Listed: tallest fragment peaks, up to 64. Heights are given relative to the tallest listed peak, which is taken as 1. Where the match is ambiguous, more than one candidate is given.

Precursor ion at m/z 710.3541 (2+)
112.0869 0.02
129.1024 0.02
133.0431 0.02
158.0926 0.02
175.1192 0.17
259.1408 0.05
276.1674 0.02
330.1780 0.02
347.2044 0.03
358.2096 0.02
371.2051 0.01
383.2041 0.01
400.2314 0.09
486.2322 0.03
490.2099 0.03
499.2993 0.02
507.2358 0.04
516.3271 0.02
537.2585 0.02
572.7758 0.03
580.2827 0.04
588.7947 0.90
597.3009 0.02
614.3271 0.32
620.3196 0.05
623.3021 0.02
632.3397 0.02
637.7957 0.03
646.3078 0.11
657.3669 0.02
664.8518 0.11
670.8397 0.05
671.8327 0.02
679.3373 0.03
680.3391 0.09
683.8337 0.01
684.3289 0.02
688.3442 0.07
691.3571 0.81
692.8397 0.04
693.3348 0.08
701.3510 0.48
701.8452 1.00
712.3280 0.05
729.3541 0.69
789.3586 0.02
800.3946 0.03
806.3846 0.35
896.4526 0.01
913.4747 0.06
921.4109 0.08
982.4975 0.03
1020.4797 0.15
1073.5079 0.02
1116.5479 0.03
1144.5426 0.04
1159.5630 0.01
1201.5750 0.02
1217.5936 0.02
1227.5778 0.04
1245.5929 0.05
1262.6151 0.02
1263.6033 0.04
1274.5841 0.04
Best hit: KDRVDDALC[Carbamidomethyl]ATR 0.99
PTMs: carbamidomethylation on C9
Chemical formula: C56H98N20O21S
Calculated mass: 1418.6936 Da
Precursor mass error: +0.0 ppm
Bonds covered: 11 of 11
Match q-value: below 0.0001
Assignments:
112.0869 → Imm-R-NH3
133.0431 → Imm-C(cam)
158.0926 → y(1)-NH3
175.1192 → y(1)
259.1408 → y(2)-NH3
276.1674 → y(2)
330.1780 → y(3)-NH3
347.2044 → y(3)
371.2051 → int DRV
383.2041 → b(3)-NH3
400.2314 → b(3)
486.2322 → int DRVD
490.2099 → y(4)-NH3
499.2993 → b(4)
507.2358 → y(4)
537.2585 → b(9)++
572.7758 → b(10)++
580.2827 → y(10)-NH3++
588.7947 → y(10)++
597.3009 → b(5)-NH3
614.3271 → b(5)
620.3196 → y(5)
623.3021 → b(11)++
637.7957 → y(11)-NH3++
646.3078 → y(11)++
691.3571 → y(6)
701.3510 → p-H2O++
701.8452 → p-NH3++
712.3280 → b(6)-NH3
729.3541 → b(6)
789.3586 → y(7)-NH3
800.3946 → b(7)
806.3846 → y(7)
896.4526 → b(8)-NH3
913.4747 → b(8)
921.4109 → y(8)
1020.4797 → y(9)
1073.5079 → b(9)
1116.5479 → a(10)
1144.5426 → b(10)
1159.5630 → y(10)-NH3
1217.5936 → a(11)
1227.5778 → b(11)-H2O
1245.5929 → b(11)
1274.5841 → y(11)-NH3

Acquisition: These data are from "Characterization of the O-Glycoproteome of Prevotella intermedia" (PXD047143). Biological source: Prevotella intermedia ATCC 25611 = DSM 20706. Experimental condition: strain: ATCC 25611. The digesting enzyme was trypsin. Instrument used: Orbitrap Fusion Lumos.